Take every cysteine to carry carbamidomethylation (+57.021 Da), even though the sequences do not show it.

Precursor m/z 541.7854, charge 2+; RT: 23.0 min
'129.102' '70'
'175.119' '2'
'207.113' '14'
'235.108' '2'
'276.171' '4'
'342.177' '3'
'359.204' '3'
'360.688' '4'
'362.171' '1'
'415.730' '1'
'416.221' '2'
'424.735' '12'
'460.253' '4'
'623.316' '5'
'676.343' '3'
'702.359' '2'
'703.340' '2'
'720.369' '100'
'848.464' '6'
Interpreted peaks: 175.119 is y1; 359.204 is y3; 720.369 is y6; 360.688 is y6²⁺; 848.464 is y7; 424.735 is y7²⁺; 235.108 is b2; 460.253 is b4; 623.316 is b5; 342.177 is y3-NH3; 702.359 is y6-H2O; 703.340 is y6-NH3; 415.730 is y7-H2O²⁺; 416.221 is y7-NH3²⁺; 207.113 is a2; 276.171 is internal FK; 362.171 is internal PYT
Best hit: SFKPYTPSR, 0.99
Mods: none; Monoisotopic mass: 1081.5556 Da; Mass error: +0.6 ppm; Backbone bonds with an ion: 6 of 8; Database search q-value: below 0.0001; Protein: Large ribosomal subunit protein uL2 (rplB, A0AA86AND8); Position in protein: 5-13; Measured neutral mass: 1081.556 Da; Stretches of unproven order: S1-F2, P7-S8

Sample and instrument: Organisms in this study: Sulfurospirillum multivorans and Sulfurospirillum cavolei NBRC 109482. The sample: material: cells; extract: crude extract, short SDS gel cleanup. For digestion, trypsin was used. Fragmentation was carried out by HCD, with Orbitrap Fusion as the instrument.